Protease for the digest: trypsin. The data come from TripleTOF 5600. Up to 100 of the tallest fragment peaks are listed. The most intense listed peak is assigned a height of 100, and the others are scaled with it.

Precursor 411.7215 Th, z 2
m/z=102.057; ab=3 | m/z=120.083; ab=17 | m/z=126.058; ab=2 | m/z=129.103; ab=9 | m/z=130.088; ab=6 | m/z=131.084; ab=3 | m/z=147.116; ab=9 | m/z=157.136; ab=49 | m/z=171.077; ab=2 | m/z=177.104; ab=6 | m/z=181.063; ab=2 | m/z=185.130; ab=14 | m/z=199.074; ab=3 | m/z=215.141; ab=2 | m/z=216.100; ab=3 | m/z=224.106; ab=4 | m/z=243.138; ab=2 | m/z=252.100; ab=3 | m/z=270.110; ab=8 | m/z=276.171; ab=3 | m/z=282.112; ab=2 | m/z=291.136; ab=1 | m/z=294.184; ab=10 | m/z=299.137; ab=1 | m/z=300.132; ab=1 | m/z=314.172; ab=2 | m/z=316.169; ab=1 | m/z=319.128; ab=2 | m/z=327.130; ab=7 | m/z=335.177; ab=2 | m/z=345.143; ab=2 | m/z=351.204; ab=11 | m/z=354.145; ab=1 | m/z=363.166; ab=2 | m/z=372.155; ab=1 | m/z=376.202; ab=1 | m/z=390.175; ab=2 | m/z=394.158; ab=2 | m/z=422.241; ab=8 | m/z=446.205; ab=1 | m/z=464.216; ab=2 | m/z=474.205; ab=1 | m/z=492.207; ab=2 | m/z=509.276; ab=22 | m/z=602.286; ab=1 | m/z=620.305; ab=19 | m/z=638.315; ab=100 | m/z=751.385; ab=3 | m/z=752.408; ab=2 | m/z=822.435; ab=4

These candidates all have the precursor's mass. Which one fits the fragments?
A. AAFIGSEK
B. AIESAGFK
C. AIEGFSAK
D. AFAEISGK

B
Matched b and y fragment ions: 2 for A, 9 for B, 6 for C and 2 for D.

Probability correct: 0.99
Peak assignments:
mz,ion
120.08,F immonium
129.10,y1-H2O
130.09,y1-NH3
157.14,a2
185.13,b2
216.10,internal SAG
276.17,y2-H2O
294.18,y2
314.17,b3
345.14,internal ESAG
351.20,y3
363.17,internal SAGF
376.20,y7++
422.24,y4
509.28,y5
620.31,y6-H2O
638.32,y6
751.39,y7
822.44,precursor